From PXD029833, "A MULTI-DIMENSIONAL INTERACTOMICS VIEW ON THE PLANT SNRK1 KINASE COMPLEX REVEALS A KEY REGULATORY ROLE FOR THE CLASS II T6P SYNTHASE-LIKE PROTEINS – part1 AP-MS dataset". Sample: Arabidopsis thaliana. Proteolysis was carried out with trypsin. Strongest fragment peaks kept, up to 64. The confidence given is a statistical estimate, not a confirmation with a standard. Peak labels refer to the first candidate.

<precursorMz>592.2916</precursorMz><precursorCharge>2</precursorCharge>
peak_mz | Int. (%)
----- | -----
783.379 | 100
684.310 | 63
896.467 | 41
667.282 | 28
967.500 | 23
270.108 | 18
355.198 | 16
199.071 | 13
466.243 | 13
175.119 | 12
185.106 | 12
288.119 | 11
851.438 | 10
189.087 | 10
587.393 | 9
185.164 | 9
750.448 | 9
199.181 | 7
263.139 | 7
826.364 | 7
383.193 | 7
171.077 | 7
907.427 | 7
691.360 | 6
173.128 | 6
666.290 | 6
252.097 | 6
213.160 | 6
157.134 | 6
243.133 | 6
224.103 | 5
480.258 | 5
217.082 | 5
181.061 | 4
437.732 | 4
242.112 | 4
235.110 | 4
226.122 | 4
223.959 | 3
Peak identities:
y1: 175.119
y3: 466.243
y4: 684.310
y5: 783.379
y6: 896.467
y7: 967.500
b2: 217.082
b3: 288.119
y4-NH3: 667.282
b2-H2O: 199.071
b3-H2O: 270.108
b4-H2O: 383.193
a2: 189.087
int. LV-CO: 185.164
int. LV: 213.160
Putative peptide: ESALVW(diox)QYR
Certainty: fairly confident, 90%
Lower-ranked matches: none found
Calculated monoisotopic mass: 1182.5669 Da; Mass error: +1.4 ppm; Intensity explained: 69%; Protein: Probable alpha,alpha-trehalose-phosphate synthase [UDP-forming] 7 (TPS7, Q9LMI0); Species: Arabidopsis thaliana; Observed mass: 1182.569 Da; Order taken from the database: E1-S2, Q7-Y8